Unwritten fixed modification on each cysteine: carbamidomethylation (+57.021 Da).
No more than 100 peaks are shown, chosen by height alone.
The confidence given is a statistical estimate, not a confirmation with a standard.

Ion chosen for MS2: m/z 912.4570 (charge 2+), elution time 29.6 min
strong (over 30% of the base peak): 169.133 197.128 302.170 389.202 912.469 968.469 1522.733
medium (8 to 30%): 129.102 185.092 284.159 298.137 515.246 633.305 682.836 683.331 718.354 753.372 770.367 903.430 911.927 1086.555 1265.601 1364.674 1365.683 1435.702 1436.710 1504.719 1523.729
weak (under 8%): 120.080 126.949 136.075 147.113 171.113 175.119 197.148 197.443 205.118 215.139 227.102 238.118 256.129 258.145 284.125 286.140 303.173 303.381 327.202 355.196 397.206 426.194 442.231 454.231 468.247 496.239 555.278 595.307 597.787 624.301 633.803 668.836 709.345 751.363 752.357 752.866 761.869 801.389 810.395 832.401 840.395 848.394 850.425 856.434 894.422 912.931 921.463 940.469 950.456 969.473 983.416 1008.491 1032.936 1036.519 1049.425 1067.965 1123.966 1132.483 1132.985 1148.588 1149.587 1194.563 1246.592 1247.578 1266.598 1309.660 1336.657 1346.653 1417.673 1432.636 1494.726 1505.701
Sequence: KEGEAPASPTPEAVASPVS
Certainty: 99%
PTMs: none | Chemical formula: C78H126N20O30 | Mass error: +2.5 ppm | Intensity explained: 76% | Bonds covered: 10 of 18 | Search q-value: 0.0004 | Order not fixed by the main ion series: K1-E2, G3-A5, P6-S8, P9-T10, P11-E12, V18-S19
What each peak is:
ion	m/z
int. PV-28	169.133
int. AV	171.113
int. SP	185.092
int. PV	197.128
y_2	205.118
int. PE	227.102
int. PAS-18	238.118
int. PAS	256.129
b_2	258.145
y_3-18	284.159
int. SPT	286.140
b_3-17	298.137
y_3	302.170
y_3 M+1	303.173
int. VASP	355.196
y_4	389.202
int. PEAV	397.206
b_4-18	426.194
y_5-18	442.231
int. PASPT	454.231
int. PEAVA	468.247
int. PTPEA	496.239
b_5	515.246
int. PEAVAS	555.278
int. PTPEAV	595.307
b_12^2	597.787
b_13-18^2	624.301
b_13^2	633.305
b_13^2 M+1	633.803
b_14^2	682.836
b_15-18^2	709.345
b_15^2	718.354
b_16-18^2	752.866
b_16-18^2 M+1	753.372
b_16^2	761.869
b_8	770.367
b_17-18^2	801.389
b_17^2	810.395
y_9	856.434
a_10	940.469
b_10-18	950.456
b_10	968.469
b_10 M+1	969.473
y_11-18	1036.519
b_12	1194.563
b_13-18	1247.578
b_13	1265.601
b_13 M+1	1266.598
y_14	1309.660
b_14-18	1346.653
b_14	1364.674
b_14 M+1	1365.683
b_15	1435.702
b_15 M+1	1436.710
b_16-18	1504.719
b_16-17	1505.701
b_16	1522.733
b_16 M+1	1523.729

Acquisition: Digestion: trypsin. Fragmentation type: HCD.